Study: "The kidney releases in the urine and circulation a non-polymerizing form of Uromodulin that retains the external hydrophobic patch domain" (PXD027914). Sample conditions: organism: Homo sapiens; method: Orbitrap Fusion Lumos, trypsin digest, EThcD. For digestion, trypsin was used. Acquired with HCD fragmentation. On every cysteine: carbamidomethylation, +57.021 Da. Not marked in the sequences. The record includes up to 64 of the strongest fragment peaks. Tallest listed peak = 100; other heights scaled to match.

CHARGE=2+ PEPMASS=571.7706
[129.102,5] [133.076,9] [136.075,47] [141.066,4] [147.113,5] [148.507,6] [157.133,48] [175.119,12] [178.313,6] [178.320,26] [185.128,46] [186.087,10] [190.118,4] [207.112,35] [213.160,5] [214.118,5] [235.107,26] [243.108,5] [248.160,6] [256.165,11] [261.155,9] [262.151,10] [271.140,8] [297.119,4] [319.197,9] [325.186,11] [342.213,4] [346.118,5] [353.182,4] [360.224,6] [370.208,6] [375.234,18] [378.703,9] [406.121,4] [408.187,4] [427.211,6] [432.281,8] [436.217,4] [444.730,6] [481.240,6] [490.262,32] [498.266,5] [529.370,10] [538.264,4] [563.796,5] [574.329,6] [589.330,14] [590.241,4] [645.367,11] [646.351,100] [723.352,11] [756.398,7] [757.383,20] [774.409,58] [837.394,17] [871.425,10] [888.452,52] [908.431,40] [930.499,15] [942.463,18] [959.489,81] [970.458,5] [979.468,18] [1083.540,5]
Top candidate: YAANCMLATK (very strong)
Calculated mass: 1141.5260 Da
Matched intensity: 23%
Bond coverage: 8 of 9
Neutral mass: 1141.527 Da
Annotated peaks:
* 129.10 = y1-H2O
* 136.08 = imm(Y)
* 147.11 = y1
* 207.11 = a2
* 235.11 = b2
* 248.16 = y2
* 319.20 = y3
* 346.12 = int ANC
* 406.12 = int NCM
* 432.28 = y4
* 723.35 = y6
* 837.39 = y7
* 908.43 = y8
* 979.47 = y9